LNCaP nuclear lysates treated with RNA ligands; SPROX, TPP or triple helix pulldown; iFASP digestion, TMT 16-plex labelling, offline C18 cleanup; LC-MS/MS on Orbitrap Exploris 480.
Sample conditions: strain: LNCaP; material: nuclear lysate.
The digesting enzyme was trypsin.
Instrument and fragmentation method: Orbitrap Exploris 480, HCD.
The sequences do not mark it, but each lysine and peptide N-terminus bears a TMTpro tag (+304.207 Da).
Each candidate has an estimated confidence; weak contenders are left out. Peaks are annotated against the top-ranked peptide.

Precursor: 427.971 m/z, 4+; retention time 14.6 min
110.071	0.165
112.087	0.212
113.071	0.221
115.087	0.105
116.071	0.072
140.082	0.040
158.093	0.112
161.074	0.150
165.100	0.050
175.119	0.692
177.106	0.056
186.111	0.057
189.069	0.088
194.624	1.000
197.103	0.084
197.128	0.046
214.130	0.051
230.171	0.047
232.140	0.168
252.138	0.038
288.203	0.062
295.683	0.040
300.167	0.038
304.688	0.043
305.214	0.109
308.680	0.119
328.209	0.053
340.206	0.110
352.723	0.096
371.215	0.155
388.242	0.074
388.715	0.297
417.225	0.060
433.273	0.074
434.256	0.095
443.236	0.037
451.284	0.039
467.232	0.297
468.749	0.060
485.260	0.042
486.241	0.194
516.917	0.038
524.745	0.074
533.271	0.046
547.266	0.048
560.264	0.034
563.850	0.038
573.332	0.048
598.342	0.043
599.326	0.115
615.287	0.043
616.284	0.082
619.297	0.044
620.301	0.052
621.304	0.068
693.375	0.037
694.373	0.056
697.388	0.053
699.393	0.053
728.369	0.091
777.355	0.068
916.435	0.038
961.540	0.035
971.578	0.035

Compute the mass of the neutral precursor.
It is 1707.855 Da, since (m/z − 1.00728) × 4 gives that value.

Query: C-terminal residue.
The residue is arginine (R).

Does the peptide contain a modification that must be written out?
Yes. What should be reported: deamidation on N4.

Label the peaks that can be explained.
{"112.09": "imm R-NH3", "158.09": "y1-NH3", "161.07": "internal-GM-CO", "175.12": "y1", "186.11": "y3-NH3++", "189.07": "internal-GM", "194.62": "y3++", "214.13": "internal-GR", "252.14": "y4++", "295.68": "b2++", "300.17": "y5-NH3++", "305.21": "whole tag", "308.68": "y5++", "371.22": "y3-NH3", "388.24": "y3", "388.72": "b4++", "417.23": "b5++", "434.26": "b1", "467.23": "y8++", "485.26": "y4-H2O", "486.24": "y4-NH3", "524.75": "y9++", "547.27": "b7++", "560.26": "y10++", "573.33": "b2-NH3", "598.34": "y5-H2O", "599.33": "y5-NH3", "728.37": "y6-NH3", "916.44": "y8-NH3"}

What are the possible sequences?
1. ERAN[Deamidated]GMELDGRR (confidence 99%)

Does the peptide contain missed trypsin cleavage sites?
2 missed: after R2 and R11.